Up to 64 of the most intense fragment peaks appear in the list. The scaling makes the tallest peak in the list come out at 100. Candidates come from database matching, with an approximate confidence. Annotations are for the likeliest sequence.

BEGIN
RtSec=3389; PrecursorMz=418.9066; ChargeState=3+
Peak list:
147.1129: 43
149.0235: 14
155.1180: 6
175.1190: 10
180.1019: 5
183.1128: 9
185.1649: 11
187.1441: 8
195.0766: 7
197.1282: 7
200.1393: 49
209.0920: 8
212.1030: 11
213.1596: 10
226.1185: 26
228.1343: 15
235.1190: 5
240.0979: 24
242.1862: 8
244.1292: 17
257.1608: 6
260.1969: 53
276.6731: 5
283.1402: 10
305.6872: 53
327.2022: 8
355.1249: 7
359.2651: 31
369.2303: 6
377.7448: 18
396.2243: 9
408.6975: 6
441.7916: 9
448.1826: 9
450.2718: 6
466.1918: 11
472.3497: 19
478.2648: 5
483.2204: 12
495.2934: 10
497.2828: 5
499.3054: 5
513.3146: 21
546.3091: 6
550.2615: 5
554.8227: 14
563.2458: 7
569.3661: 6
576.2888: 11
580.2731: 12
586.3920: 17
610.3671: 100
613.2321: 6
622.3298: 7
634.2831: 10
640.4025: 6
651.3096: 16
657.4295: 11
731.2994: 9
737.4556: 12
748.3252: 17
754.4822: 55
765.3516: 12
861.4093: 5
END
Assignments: 147.11 y1; 260.20 y2; 359.27 y3; 472.35 y4; 586.39 y5; 657.43 y6; 754.48 y7; 377.74 y7++; 441.79 y8++; 499.31 y9++; 242.19 y2-H2O; 569.37 y5-NH3; 640.40 y6-NH3; 737.46 y7-NH3; 369.23 y7-NH3++; 554.82 y10-NH3++; 240.10 b2-H2O; 355.12 b3-H2O; 483.22 b4-H2O; 580.27 b5-H2O; 651.31 b6-H2O; 765.35 b7-H2O; 185.16 internal-LV-CO; 200.14 internal-NL-CO; 213.16 internal-LV; 228.13 internal-NL; 244.13 internal-DK; 283.14 internal-PAN; 327.20 internal-NLV; 396.22 internal-PANL; 495.29 internal-PANLV
Top hit: EQDKPANLVLK
P(correct): 99%
Elemental formula: C55H95N15O18
Calculated monoisotopic mass: 1253.6980 Da
Precursor mass error: +0.0 ppm
Explained intensity: 56%
Backbone bonds with an ion: 9 of 10
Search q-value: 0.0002
Source protein: Peptidyl-prolyl cis-trans isomerase-like 4 (Ppil4, Q9CXG3)
Position in protein: 342-352
Species: Mus musculus
Stretches of unproven order: E1-Q2

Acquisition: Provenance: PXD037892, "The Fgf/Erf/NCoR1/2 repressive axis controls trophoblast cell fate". Sample from Mus musculus. Sample conditions: strain: TSGFP trophoblast stem cell line; material: trophoblast stem cells; genotype: Tbl1x-3xFlag overexpression; treatment: PD0325901; dose: 3 µM; extract: anti-FLAG co-immunoprecipitation of nuclear extract, on-bead digest; method: Orbitrap Fusion Lumos. Peptides were generated by digestion with trypsin. Precursors were fragmented using HCD.